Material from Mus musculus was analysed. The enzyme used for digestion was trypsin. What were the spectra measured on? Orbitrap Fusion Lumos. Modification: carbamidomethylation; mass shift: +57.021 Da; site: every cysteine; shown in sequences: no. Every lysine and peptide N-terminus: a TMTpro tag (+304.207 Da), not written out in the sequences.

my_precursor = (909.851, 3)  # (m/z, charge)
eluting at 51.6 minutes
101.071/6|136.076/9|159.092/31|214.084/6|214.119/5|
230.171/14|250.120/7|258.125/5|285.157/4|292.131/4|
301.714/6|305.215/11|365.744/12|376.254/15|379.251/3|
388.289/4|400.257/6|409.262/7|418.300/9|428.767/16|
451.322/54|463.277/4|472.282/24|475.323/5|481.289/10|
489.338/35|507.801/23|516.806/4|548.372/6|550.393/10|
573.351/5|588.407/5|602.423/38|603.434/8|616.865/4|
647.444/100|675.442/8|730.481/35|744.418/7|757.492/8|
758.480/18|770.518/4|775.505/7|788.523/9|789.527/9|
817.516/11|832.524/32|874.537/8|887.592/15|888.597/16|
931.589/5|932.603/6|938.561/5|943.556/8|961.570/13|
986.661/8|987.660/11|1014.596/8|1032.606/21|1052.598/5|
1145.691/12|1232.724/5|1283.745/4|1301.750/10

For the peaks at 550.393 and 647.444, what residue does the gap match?
The gap amounts to 97.051; the matching residue is proline (P) at residue mass 97.053.

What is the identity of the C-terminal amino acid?
The residue is lysine (K).

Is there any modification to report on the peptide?
No modification to report.

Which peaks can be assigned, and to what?
- 451.322: y1 +K
- 550.393: y2 +V
- 647.444: y3 +P
- 775.505: y4 +Q
- 938.561: y5 +Y
- 376.254: b1 +A
- 489.338: b2 +I
- 602.423: b3 +I
- 730.481: b4 +Q
- 817.516: b5 +S
- 874.537: b6 +G
- 961.570: b7 +S
- 1032.606: b8 +A
- 1145.691: b9 +L
- 1232.724: b10 +S
- 757.492: y4-H2O
- 758.480: y4-NH3
- 943.556: b7-H2O
- 1014.596: b8-H2O
- 1301.750: b11-H2O
- 214.119: int VN
- 258.125: int WA
- 285.157: int AVN
- 292.131: int YQ
- 101.071: Q immonium
- 136.076: Y immonium
- 159.092: W immonium
- 305.215: tag ion

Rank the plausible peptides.
AIIQSGSALSSWAVNYQPVK - 0.99
Further peaks fit a co-eluting peptide: LGLSLVVPGGGIK/2 at m/z 909.59, with b2 475.323, b3 588.407, b4 675.442, b5 788.523, y6 832.524, b6 887.592, y7 931.589, b7 986.661